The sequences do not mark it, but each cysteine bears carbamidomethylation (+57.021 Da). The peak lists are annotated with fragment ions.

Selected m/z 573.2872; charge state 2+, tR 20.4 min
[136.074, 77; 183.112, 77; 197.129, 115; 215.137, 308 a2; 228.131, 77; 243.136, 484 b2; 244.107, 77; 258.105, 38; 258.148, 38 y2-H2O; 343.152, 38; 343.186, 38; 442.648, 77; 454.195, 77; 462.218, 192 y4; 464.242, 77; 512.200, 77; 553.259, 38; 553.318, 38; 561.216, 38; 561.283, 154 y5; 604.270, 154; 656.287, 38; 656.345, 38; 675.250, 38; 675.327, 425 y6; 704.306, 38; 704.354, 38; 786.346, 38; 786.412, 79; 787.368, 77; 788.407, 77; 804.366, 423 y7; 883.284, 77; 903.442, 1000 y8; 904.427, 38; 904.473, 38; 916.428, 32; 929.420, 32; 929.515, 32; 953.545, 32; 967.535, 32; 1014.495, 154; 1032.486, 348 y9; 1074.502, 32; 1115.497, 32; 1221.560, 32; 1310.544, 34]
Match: LEVENVGEEK
Match confidence: secure
Intensity explained: 61%; Bond coverage: 6 of 9; Protein match: Starch synthase, chloroplastic/amyloplastic (LOC101512422, A0A1S2YD89); Taxon: Cicer arietinum

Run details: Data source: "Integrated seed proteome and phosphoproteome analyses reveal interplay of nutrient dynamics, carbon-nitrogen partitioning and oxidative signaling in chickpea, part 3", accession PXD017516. The sample is from Cicer arietinum. Peptides were produced with trypsin as the protease. Source instrument: TripleTOF 6600.